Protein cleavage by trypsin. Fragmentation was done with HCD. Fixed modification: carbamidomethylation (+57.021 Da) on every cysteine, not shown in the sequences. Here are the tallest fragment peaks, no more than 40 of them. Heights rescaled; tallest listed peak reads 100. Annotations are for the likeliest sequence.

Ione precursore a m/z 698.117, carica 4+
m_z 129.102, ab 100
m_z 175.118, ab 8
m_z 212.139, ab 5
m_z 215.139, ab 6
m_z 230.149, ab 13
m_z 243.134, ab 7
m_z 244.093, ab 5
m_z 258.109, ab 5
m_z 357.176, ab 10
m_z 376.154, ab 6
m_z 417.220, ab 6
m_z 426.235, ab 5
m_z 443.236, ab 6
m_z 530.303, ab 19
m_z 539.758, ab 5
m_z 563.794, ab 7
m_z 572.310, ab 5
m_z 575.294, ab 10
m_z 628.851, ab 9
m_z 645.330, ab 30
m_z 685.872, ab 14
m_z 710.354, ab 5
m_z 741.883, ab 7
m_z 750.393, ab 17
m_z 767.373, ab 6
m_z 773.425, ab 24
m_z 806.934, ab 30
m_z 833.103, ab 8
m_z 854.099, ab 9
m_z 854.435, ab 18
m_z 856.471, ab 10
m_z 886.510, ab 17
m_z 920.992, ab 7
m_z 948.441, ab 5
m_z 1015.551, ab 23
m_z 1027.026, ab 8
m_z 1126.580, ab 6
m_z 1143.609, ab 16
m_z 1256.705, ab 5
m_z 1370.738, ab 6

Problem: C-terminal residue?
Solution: Arginine, i.e. R.

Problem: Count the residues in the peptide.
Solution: 23 residues in total.

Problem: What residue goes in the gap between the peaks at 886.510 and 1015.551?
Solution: The separation is 129.041, consistent with glutamate (E) at residue mass 129.043.

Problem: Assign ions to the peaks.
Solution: 175.118 -> y1+; 417.220 -> y3+; 530.303 -> y4+; 645.330 -> y5+; 773.425 -> y6+; 886.510 -> y7+; 1015.551 -> y8+; 1143.609 -> y9+; 572.310 -> y9++; 1256.705 -> y10+; 628.851 -> y10++; 1370.738 -> y11+; 685.872 -> y11++; 750.393 -> y12++; 806.934 -> y13++; 856.471 -> y14++; 920.992 -> y15++; 854.099 -> y21+++; 230.149 -> b2+; 539.758 -> b9++; 710.354 -> b12++; 767.373 -> b13++; 1126.580 -> y9-NH3+; 563.794 -> y9-NH3++; 741.883 -> y12-NH3++; 212.139 -> b2-H2O+; 215.139 -> LE-CO internal; 243.134 -> LE internal; 244.093 -> EN internal; 258.109 -> QE internal; 357.176 -> LEN internal; 376.154 -> M[+15.9949]EV internal; 854.435 -> y21+++ M+1

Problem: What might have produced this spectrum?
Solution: TKDSKLEM[+15.9949]EVLENLQELKDLNQR, 0.98